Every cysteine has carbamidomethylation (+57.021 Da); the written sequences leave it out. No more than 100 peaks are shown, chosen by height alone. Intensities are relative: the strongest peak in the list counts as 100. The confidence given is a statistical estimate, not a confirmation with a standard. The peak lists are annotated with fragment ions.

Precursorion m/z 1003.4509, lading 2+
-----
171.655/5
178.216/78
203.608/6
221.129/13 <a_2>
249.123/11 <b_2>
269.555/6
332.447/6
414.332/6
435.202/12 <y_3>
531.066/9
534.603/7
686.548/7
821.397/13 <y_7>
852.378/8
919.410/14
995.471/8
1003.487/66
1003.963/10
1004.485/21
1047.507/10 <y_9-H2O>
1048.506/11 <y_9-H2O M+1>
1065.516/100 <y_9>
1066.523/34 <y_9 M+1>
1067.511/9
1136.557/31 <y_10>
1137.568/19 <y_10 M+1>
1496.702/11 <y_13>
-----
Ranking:
1. TFTCSCLAPFSGNKCQK, strong
Modifications: only the fixed ones; Monoisotopic mass: 2004.8856 Da; Cleavages seen: 6 of 16; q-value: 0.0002; Measured neutral mass: 2004.887 Da; Residues the ladder does not order: T1-F2, T3-C4, S5-L7, P9-F10, S11-K14, C15-K17

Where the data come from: Species sampled: Macaca mulatta. Sample details: material: depleted plasma; health: cortical injury of primary motor cortex; time: 14 days after injury (before second infusion). The protease used was trypsin. MS/MS on Orbitrap Fusion Lumos, fragmentation by HCD.